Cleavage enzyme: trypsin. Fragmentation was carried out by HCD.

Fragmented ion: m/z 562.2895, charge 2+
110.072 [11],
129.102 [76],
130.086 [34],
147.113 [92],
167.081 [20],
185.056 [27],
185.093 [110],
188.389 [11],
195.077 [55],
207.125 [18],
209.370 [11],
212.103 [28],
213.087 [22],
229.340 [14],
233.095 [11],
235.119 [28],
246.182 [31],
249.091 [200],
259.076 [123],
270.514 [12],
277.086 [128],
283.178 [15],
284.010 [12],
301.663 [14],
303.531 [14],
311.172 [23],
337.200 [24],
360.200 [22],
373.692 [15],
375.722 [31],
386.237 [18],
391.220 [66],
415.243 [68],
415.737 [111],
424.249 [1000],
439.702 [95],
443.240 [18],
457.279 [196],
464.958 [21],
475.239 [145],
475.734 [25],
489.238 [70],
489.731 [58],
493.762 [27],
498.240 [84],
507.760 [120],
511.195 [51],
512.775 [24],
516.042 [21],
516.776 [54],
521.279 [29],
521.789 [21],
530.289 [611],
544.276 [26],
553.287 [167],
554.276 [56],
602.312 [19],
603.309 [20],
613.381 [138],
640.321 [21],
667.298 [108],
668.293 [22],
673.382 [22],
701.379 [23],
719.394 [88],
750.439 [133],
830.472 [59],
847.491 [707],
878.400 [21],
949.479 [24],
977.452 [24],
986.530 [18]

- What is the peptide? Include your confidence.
  M(ox)EPHRPNVK
Confidence: firm, 99%

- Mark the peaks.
  110.07 is H immonium | 129.10 is y1-H2O | 130.09 is y1-NH3 | 147.11 is y1 | 207.13 is PH-CO internal | 212.10 is PN internal | 213.09 is b2-CH4SO | 235.12 is PH internal | 246.18 is y2 | 249.09 is a2 | 259.08 is b2-H2O | 277.09 is b2 | 311.17 is PNV internal | 375.72 is y6^2 | 391.22 is PHR internal | 415.74 is y7-NH3^2 | 424.25 is y7^2 | 439.70 is b7^2 | 457.28 is y4 | 489.24 is b8^2 | 511.20 is b4 | 530.29 is parent-CH4SO^2 | 553.29 is parent-H2O^2 | 613.38 is y5 | 667.30 is b5 | 750.44 is y6 | 830.47 is y7-NH3 | 847.49 is y7 | 878.40 is b7 | 977.45 is b8

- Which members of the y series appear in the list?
  y1, y2, y4, y5, y6 and y7.

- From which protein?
  Indoleamine 2,3-dioxygenase 2 (IDO2, Q6ZQW0), residues 1 to 9.

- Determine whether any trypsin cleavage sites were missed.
  No.

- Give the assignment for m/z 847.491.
  mz=847.491; ion=y7; description=the last 7 residues (PHRPNVK), charge 1+